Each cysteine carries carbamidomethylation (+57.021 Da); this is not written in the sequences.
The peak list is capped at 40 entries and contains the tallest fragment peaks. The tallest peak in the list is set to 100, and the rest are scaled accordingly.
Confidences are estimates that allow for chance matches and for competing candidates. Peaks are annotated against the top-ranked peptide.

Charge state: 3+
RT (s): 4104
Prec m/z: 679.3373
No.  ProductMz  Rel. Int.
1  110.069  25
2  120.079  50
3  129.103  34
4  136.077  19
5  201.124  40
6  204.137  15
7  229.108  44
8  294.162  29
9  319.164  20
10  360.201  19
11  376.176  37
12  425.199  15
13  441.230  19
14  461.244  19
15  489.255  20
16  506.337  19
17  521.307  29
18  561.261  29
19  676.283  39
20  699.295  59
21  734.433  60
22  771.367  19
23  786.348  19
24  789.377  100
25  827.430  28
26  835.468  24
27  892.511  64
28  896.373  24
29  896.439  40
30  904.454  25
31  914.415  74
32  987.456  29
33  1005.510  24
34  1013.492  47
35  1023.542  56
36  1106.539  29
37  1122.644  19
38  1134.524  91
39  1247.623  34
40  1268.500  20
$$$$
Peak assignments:
- y(4), 506.337
- y(6), 734.433
- y(7), 835.468
- y(8), 892.511
- y(9), 1023.542
- b(3), 294.162
- b(4), 441.230
- b(7), 786.348
- b(8), 914.415
- b(9), 1013.492
- y(1)-H2O, 129.103
- y(14)-H2O(2+), 789.377
- internal PMFI, 489.255
- H immonium, 110.069
- F immonium, 120.079
Match: GHVFEESQVMGTPMFIVK
ID confidence: 90%
Close rivals: n/a
Mods: none; Molecular formula: C92H142N22O26S2; Theoretical neutral mass: 2034.9907 Da; Precursor mass error: -0.3 ppm; Bond coverage: 9 of 17; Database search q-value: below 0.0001; Residues whose order the peaks leave open: G1-V3, E5-S7, P13-M14, F15-K18

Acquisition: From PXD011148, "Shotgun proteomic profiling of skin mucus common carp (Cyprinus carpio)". The sample was prepared from Cyprinus carpio. The sample: material: skin mucus; treatment: Ichthyophthirius multifiliis exposure by cohabitation; time: 9 days post-exposure; group: exposed 9 days. The digesting enzyme was trypsin. Note that the instrument was TripleTOF 5600.